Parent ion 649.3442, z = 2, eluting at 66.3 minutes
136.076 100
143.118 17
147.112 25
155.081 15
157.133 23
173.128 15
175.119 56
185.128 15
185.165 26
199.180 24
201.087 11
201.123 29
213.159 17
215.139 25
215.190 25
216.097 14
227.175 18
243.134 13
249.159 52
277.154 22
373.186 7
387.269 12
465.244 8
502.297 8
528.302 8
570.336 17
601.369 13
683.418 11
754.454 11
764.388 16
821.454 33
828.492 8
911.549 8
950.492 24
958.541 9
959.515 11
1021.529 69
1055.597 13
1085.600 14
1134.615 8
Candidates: {"YLAQ(+0.98)GYVDLVR": "99%"}
PTMs: deamidation on Q4 | Mass error: +1.9 ppm | Share of listed intensity explained: 58% | Backbone bonds with an ion: 8 of 10 | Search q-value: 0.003 | Precursor neutral mass: 1296.674 Da
Peak annotations: immonium Y at 136.08, internal-LA-CO at 157.13, y1 at 175.12, internal-LA at 185.13, internal-LV-CO at 185.17, internal-AQ(+0.98) at 201.09, internal-LV at 213.16, a2 at 249.16, b2 at 277.15, y3 at 387.27, y4 at 502.30, y5 at 601.37, y7 at 821.45, y8 at 950.49, y9 at 1021.53, y10 at 1134.62

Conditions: Proteolysis: trypsin. Recorded on Q Exactive.